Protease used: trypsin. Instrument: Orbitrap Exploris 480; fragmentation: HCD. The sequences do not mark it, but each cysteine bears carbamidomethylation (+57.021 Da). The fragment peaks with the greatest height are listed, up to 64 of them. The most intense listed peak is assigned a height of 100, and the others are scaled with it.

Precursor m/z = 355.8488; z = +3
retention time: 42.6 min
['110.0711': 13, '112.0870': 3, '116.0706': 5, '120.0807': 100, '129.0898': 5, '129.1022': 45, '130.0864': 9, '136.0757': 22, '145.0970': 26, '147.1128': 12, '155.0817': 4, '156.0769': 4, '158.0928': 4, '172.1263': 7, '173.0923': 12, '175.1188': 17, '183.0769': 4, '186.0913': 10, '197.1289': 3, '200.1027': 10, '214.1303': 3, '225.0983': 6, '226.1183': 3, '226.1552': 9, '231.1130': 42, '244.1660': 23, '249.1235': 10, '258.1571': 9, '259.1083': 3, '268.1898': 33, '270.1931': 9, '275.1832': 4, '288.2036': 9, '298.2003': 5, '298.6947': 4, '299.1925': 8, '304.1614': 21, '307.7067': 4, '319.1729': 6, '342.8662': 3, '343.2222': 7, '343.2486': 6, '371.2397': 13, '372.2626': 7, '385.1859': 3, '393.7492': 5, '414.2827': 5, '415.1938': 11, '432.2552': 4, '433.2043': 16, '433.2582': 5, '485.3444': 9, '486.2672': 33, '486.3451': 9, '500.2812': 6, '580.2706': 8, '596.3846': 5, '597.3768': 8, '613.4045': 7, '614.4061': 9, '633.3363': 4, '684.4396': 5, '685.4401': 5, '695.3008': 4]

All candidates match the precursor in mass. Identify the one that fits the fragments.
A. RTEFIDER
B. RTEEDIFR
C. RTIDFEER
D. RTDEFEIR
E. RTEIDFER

Final answer: C, RTIDFEER.

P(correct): 0.99
Assigned peaks:
120.0807	immonium F
486.2672	b(4)
304.1614	y(2)
175.1188	y(1)
433.2043	y(3)
371.2397	b(3)
415.1938	y(3)-H2O
258.1571	b(2)
580.2706	y(4)
343.2486	a(3)
158.0928	y(1)-NH3
695.3008	y(5)
633.3363	b(5)
112.0870	immonium R-NH3
Likely co-fragmented peptide: EFTAQIKPK, 3+, precursor 354.54. Ions: y(1) 147.1128, y(2) 244.1660, y(3) 372.2626, y(4) 485.3444, y(5) 613.4045, y(6) 684.4396